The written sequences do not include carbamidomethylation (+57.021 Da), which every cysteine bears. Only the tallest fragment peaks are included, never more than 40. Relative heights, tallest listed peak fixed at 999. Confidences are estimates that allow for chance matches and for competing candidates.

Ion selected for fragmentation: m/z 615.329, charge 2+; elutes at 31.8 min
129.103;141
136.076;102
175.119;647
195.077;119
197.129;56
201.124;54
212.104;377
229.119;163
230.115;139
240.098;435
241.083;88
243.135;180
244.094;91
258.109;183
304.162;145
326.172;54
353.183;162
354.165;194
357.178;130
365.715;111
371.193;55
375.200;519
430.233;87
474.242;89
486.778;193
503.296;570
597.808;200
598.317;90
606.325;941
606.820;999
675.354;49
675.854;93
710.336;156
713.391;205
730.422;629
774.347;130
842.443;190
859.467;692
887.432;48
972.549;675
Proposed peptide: QEIENLKAER
Confidence in the match: 99%
Other contenders: none found
PTMs: none; Chemical formula: C51H88N16O19; Monoisotopic mass: 1228.6412 Da; Explained intensity: 83%; Protein: Coiled-coil domain-containing protein 93 (CCDC93, Q567U6); Position in protein: 416-425; Protein's organism: Homo sapiens; Neutral mass: 1228.643 Da; Residues whose order the peaks leave open: Q1-E2, N5-L6
What each peak is: 175.119 is y1+, 230.115 is a2+, 240.098 is b2-H2O+, 241.083 is b2-NH3+, 243.135 is EI internal, 244.094 is EN internal, 258.109 is b2+, 304.162 is y2+, 353.183 is b3-H2O+, 354.165 is b3-NH3+, 357.178 is IEN internal, 365.715 is y6++, 371.193 is b3+, 375.200 is y3+, 430.233 is y7++, 486.778 is y8++, 503.296 is y4+, 606.325 is precursor-H2O++, 606.820 is precursor-NH3++, 710.336 is b6-NH3+, 713.391 is y6-NH3+, 730.422 is y6+, 842.443 is y7-NH3+, 859.467 is y7+, 972.549 is y8+

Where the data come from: The sample was sourced from Homo sapiens. Fragmentation type: HCD.